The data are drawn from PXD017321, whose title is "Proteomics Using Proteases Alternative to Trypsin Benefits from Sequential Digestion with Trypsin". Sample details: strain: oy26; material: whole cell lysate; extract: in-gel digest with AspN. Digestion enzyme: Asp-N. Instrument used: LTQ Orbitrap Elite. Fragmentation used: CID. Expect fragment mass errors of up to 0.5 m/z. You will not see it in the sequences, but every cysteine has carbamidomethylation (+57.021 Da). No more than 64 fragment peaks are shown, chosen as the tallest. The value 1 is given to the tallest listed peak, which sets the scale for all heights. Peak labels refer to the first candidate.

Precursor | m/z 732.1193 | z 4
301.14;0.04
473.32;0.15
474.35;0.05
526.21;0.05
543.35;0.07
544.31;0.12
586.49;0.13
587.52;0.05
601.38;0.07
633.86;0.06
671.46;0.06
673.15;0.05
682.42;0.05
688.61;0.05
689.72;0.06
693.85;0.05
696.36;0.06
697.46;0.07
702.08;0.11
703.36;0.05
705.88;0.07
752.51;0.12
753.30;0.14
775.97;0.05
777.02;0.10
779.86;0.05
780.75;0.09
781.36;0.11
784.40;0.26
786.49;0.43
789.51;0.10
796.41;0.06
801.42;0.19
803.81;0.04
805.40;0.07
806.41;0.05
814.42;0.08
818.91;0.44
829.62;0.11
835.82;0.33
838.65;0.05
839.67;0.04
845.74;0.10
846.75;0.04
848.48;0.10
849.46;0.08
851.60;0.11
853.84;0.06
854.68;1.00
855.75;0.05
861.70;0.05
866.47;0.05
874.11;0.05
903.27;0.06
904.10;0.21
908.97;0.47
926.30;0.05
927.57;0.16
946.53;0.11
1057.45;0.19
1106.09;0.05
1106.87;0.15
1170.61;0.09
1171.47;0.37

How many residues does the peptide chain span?
The peptide has 28 residues.

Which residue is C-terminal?
Residue: alanine (A).

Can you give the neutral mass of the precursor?
Evaluating 4 × (m/z − 1.00728) gives 2924.448 Da.

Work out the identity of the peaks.
473.32: y5, 586.49: y6 +L, 814.42: y8 +VE, 543.35: y11(2+) +DVG, 753.30: y15(2+), 845.74: y17(2+) +LA, 752.51: y22(3+), 786.49: y23(3+) +T, 908.97: y26(3+) +YGF, 671.46: b6, 803.81: b15(2+), 1106.09: b21(2+), 1170.61: b22(2+) +E, 851.60: b24(3+) +LV, 697.46: y7-H2O, 796.41: y8-H2O, 474.35: y5 iso1, 587.52: y6 iso1

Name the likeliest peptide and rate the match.
DSYGFTPLHFALAEGHPDVGVELVRAGA
Match probability: 0.98

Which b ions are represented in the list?
b6, b15, b21, b22 and b24.